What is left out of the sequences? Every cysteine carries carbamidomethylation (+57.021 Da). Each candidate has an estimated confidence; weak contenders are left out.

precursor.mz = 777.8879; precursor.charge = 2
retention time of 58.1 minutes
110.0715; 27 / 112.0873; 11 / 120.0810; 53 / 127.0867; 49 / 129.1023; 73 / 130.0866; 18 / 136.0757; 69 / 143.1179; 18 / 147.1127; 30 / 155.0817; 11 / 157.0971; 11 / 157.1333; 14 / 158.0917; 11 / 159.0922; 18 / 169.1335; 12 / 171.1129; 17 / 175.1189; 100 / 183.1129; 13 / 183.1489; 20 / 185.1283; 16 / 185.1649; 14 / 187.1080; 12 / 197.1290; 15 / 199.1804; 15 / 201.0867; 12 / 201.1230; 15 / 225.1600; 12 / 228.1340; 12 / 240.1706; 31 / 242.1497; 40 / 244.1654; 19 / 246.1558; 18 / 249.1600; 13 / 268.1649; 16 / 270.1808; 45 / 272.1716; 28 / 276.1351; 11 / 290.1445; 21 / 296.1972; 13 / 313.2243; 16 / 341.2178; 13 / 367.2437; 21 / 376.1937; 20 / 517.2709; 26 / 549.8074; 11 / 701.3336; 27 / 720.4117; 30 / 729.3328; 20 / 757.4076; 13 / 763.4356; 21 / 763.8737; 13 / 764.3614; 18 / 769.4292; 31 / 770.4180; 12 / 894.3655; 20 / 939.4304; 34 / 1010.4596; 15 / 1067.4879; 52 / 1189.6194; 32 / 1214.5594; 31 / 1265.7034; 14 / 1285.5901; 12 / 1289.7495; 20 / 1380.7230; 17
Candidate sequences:
1) VGLAFGAYGW[Oxidation]GGGAQK [moderate, 70%]
Observed mass: 1553.761 Da
Ions assigned: a2 (129.1023); Y immonium (136.0757); F immonium (120.0810); y11 (1067.4879); b3 (270.1808); internal-GLA (242.1497); y9 (939.4304); y12 (1214.5594); y1 (147.1127); y6 (517.2709); W immonium (159.0922); y1-NH3 (130.0866); a4 (313.2243); y10 (1010.4596); b4 (341.2178); y13 (1285.5901); b2 (157.0971); internal-AFG (276.1351)

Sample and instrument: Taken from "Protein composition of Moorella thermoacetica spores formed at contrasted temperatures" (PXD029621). Species sampled: Moorella thermoacetica ATCC 39073. Proteolytic enzyme: trypsin. Which instrument and fragmentation? Exactive Plus and HCD.